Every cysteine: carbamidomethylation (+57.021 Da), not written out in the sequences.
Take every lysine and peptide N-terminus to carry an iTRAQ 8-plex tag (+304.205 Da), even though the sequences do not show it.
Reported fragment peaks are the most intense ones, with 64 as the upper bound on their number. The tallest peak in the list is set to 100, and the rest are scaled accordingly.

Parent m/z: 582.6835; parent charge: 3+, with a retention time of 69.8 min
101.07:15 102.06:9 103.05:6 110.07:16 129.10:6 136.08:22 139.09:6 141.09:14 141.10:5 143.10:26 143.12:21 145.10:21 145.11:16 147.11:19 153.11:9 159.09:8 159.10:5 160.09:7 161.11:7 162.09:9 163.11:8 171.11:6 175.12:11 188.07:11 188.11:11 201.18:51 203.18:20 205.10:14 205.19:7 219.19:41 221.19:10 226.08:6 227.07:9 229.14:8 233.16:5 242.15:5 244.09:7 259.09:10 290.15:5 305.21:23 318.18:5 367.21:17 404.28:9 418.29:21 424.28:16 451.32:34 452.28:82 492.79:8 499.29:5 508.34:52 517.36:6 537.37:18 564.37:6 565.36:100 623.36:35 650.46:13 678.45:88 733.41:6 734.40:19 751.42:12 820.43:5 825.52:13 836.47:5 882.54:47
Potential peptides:
1. FLLFGIQDGK - secure, 99%
Modifications: only the fixed ones; Elemental formula: C69[13C]14H132N18[15N]2O20; Precursor error: -2.9 ppm; Explained intensity: 57%; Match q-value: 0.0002; Measured neutral mass: 1745.029 Da; Stretches of unproven order: none
Annotation: 101.07 is Imm-Q | 143.12 is int(GI-CO) | 171.11 is int(GI) | 205.10 is int(FG) | 242.15 is int(IQ) | 244.09 is int(QD) | 305.21 is tag ion | 318.18 is int(LFG) | 367.21 is y4-H2O++ | 424.28 is a1 | 451.32 is y1 | 452.28 is b1 | 508.34 is y2 | 537.37 is a2 | 565.36 is b2 | 623.36 is y3 | 650.46 is a3 | 678.45 is b3 | 733.41 is y4-H2O | 734.40 is y4-NH3 | 751.42 is y4 | 825.52 is b4 | 882.54 is b5

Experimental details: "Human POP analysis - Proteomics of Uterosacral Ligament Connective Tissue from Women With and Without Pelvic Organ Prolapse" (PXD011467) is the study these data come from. Organism of origin: Homo sapiens. Conditions of this sample: material: uterosacral ligament connective tissue. The peptides come from proteins digested with trypsin. Spectrometer: Q Exactive.